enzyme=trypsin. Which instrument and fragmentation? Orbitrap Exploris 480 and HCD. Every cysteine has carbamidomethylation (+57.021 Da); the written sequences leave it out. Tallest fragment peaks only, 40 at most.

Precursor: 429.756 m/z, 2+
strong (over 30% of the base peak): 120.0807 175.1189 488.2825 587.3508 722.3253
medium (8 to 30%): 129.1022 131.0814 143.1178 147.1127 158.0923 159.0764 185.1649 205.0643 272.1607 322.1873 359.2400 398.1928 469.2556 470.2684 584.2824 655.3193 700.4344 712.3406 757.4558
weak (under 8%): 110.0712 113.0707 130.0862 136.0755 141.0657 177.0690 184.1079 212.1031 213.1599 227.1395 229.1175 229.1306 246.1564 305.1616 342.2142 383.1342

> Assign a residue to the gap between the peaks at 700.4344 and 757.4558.
The gap is 57.0214, which matches glycine (G), residue mass 57.0215.

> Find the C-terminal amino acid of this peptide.
Arginine, symbol R.

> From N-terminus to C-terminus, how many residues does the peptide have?
The peptide has 8 residues.

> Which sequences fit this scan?
TGLVELAR
Certainty: 99%
Other possibilities: none

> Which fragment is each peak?
131.0814 (a2), 141.0657 (b2-H2O), 158.0923 (y1-NH3), 159.0764 (b2), 175.1189 (y1), 185.1649 (internal-LV-CO), 213.1599 (internal-LV), 229.1175 (internal-VE), 229.1306 (y2-NH3), 246.1564 (y2), 272.1607 (b3), 342.2142 (y3-NH3), 359.2400 (y3), 470.2684 (y4-H2O), 488.2825 (y4), 587.3508 (y5), 700.4344 (y6), 757.4558 (y7)
Probable second peptide in the scan: M[Oxidation]GADFFR, charge 2, m/z 430.19; its peaks: 205.0643 (b2), 322.1873 (y2), 469.2556 (y3), 584.2824 (y4), 655.3193 (y5), 712.3406 (y6)